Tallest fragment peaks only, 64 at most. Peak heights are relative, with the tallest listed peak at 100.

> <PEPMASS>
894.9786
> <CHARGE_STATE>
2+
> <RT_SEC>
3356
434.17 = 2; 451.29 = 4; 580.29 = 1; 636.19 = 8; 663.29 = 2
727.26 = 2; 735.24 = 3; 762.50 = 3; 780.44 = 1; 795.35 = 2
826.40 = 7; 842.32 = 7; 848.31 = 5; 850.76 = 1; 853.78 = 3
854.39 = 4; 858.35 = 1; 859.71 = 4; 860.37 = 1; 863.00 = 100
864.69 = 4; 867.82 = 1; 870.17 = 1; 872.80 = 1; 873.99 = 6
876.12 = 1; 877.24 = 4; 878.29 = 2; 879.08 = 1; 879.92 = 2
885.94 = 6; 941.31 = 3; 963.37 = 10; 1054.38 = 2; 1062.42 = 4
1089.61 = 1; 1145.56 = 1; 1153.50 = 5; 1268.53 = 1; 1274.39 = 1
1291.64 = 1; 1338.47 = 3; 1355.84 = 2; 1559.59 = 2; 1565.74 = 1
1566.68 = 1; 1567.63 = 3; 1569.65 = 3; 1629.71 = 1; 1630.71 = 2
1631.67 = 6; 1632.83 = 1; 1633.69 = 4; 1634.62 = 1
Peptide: [TMTpro]-ESDVIDVM[Oxidation]EK[TMTpro] [confident, 99%]
Formula: C64[13C]14H131N13[15N]4O27S
Monoisotopic mass: 1787.9472 Da
Precursor mass error: -2.6 ppm
Explained intensity: 24%
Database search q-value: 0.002
Protein's organism: Homo sapiens
Residues the ladder does not order: E1-D3, M8-E9
Fragment assignments:
| m/z | ion |
|---|---|
| 451.29 | y1 |
| 636.19 | b3 |
| 727.26 | y3 |
| 735.24 | b4 |
| 826.40 | y4 |
| 848.31 | b5 |
| 885.94 | prec-H2O^2 |
| 941.31 | y5 |
| 963.37 | b6 |
| 1054.38 | y6 |
| 1062.42 | b7 |
| 1153.50 | y7 |
| 1338.47 | b9 |

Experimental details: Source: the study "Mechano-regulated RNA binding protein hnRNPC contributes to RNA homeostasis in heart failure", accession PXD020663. The sample was taken from Homo sapiens. The digest was prepared with trypsin. Spectra were acquired by CID fragmentation; the instrument was Orbitrap Fusion Lumos. MS2 resolution: low (0.5 m/z tolerance).